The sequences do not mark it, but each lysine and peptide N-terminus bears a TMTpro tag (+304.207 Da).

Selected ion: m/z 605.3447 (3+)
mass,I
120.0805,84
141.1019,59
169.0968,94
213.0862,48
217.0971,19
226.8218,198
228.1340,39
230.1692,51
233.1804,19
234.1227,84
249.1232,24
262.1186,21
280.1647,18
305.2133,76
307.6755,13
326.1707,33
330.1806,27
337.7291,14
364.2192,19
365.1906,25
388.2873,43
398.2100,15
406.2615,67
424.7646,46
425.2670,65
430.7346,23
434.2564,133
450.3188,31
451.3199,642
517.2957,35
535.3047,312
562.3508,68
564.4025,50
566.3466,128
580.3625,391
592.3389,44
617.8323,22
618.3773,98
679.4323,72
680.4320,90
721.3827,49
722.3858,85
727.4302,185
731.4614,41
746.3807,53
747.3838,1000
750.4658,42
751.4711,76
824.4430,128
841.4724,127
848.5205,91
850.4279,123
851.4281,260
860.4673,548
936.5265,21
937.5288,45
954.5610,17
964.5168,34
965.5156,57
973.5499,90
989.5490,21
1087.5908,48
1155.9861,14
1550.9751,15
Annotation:
| m/z | ion |
|---|---|
| 451.32 | y1 |
| 580.36 | y2 |
| 727.43 | y3 |
| 364.22 | y3^2 |
| 841.47 | y4 |
| 954.56 | y5 |
| 434.26 | b1 |
| 535.30 | b2 |
| 747.38 | b4 |
| 860.47 | b5 |
| 973.55 | b6 |
| 1087.59 | b7 |
| 562.35 | y2-18 |
| 824.44 | y4-17 |
| 937.53 | y5-17 |
| 517.30 | b2-18 |
| 406.26 | a1 |
| 213.09 | PD internal |
| 228.13 | LN internal |
| 234.12 | NF-28 internal |
| 262.12 | NF internal |
| 326.17 | PDL internal |
| 120.08 | imm. F |
| 305.21 | tag ion |
Best candidate: ETPDLLNFEK
How sure: firm
Formula: C70[13C]14H134N14[15N]4O25
Precursor mass error: +0.2 ppm
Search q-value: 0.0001
Order not fixed by the main ion series: P3-D4
Another precursor seems to contribute: TWEEIPALDK [z=3] - y2 566.35, b2 592.34, y3 679.43, b3 721.38, y4 750.47, b4 850.43

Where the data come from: The digestion used trypsin. Source instrument: Orbitrap Fusion Lumos.